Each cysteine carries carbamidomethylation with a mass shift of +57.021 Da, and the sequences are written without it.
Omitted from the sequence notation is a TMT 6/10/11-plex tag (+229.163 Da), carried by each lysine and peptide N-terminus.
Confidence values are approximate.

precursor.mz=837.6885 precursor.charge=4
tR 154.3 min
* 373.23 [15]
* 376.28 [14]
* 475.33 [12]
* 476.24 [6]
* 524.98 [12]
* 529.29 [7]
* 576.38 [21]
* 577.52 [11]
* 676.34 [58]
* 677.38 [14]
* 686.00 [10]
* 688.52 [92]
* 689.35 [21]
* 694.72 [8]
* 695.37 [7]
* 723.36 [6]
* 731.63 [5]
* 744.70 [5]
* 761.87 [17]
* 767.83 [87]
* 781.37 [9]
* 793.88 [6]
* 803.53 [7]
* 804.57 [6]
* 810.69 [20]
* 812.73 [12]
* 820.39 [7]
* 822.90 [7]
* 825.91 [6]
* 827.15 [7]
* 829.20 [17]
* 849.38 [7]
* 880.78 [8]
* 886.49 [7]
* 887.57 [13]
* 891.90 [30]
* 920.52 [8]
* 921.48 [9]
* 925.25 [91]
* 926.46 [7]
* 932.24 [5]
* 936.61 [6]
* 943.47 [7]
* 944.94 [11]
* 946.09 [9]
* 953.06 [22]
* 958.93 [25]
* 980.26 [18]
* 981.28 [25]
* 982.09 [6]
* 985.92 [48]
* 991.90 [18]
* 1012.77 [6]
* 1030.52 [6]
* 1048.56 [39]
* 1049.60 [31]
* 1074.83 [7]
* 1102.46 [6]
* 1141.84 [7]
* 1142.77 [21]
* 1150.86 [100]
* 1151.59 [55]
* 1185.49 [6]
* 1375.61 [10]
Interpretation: EAVFPFQPGSVAEVCITFDQANLTVK, carrying a sodium ion in place of a proton (+21.982 Da) at an undetermined site
Match confidence: 90%
From protein: Galectin-1 (LGALS1, P09382); Protein's organism: Homo sapiens; Observed mass: 3346.725 Da
Fragment annotation:
ion	m/z
y1	376.28
y2	475.33
y3	576.38
y5	803.53
y14^2	944.94
y19^2	1150.86
b3	529.29
b4	676.34
b6	920.52
b7	1048.56
b7^2	524.98
b16^2	981.28
y3+i	577.52
b4+i	677.38
b7+i	1049.60

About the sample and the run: Taxon: Homo sapiens. Proteins were subjected to digestion with trypsin. Instrument: Orbitrap Fusion Lumos (fragmentation by CID). Expect fragment mass errors of up to 0.5 m/z.